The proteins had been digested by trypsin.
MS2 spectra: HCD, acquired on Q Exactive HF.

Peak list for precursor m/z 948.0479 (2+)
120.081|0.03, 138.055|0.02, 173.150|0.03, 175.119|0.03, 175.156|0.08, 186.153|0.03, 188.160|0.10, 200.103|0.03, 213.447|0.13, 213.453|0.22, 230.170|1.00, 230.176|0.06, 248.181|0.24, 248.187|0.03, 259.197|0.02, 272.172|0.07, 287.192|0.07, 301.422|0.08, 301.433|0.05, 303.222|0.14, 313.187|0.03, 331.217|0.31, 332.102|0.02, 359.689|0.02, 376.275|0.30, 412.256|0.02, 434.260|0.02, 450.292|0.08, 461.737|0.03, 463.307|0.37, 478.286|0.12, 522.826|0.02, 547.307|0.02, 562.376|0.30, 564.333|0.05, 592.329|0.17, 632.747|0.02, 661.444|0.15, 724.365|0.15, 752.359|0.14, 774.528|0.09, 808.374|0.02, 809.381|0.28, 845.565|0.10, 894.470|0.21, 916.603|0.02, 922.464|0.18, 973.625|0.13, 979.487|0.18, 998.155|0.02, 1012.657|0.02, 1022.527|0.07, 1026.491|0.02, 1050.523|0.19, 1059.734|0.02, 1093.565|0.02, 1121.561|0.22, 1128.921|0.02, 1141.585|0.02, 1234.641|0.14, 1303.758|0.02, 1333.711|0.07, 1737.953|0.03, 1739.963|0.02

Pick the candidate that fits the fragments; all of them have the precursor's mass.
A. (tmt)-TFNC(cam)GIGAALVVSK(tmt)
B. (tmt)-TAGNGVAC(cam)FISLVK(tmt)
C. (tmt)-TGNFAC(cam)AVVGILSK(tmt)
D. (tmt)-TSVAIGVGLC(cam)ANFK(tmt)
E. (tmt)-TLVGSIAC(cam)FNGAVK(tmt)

A
The matched b and y ions number 20 for A, 2 for B, 5 for C, 2 for D and 2 for E.

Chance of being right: 0.99
Interpreted peaks:
376.275  y1+
463.307  y2+
562.376  y3+
661.444  y4+
774.528  y5+
845.565  y6+
916.603  y7+
973.625  y8+
1303.758  y11+
331.217  b1+
478.286  b2+
592.329  b3+
752.359  b4+
809.381  b5+
922.464  b6+
979.487  b7+
1050.523  b8+
1121.561  b9+
1234.641  b10+
1333.711  b11+
303.222  a1+
450.292  a2+
564.333  a3+
724.365  a4+
894.470  a6+
1022.527  a8+
1093.565  a9+
200.103  int. GAA
313.187  int. IGAA
332.102  int. NC(cam)G
120.081  imm(F)
230.170  tag ion